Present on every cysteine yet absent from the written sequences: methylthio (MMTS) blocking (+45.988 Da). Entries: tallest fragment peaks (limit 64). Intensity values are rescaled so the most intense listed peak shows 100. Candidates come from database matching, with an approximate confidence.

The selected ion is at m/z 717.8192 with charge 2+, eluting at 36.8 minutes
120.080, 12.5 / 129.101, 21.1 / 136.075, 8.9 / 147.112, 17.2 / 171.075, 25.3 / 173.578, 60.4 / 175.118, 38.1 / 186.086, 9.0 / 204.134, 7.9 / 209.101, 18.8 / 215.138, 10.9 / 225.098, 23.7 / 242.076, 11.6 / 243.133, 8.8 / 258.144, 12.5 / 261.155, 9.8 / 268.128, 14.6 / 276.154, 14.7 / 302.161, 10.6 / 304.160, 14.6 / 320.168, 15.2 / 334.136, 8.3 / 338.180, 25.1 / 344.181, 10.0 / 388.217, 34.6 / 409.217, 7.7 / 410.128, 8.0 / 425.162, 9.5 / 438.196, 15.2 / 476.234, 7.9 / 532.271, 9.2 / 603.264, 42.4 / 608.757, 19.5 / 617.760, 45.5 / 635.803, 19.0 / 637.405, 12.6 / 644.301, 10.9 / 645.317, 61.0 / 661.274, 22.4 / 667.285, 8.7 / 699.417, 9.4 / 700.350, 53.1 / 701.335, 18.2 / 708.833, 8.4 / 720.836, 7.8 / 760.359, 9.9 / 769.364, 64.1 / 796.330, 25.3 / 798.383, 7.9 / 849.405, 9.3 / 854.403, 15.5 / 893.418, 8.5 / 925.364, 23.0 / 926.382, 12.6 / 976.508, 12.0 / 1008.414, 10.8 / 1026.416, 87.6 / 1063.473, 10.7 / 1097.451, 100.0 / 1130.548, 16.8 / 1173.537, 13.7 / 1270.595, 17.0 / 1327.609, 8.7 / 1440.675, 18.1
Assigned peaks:
| m/z | ion |
|---|---|
| 175.12 | y1 |
| 425.16 | y3 |
| 667.29 | y5 |
| 796.33 | y6 |
| 925.36 | y7 |
| 1026.42 | y8 |
| 1097.45 | y9 |
| 617.76 | y10^2 |
| 661.27 | y11^2 |
| 338.18 | b3 |
| 409.22 | b4 |
| 1008.41 | y8-18 |
| 608.76 | y10-18^2 |
| 320.17 | b3-18 |
| 344.18 | LET internal |
Hits:
#1 ISHATEELETCR	99%
Mods: only the fixed ones
Monoisotopic mass: 1433.6279 Da
Mass error: -2.8 ppm
Cleavages seen: 9 of 11
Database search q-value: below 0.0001
Protein: Melanoma inhibitory activity protein 2 (Mia2, Q91ZV0)
Organism: Mus musculus

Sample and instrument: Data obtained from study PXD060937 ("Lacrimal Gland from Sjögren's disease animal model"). Species: Mus musculus. enzyme=trypsin. Precursors were fragmented using HCD; instrument: Orbitrap Fusion ETD.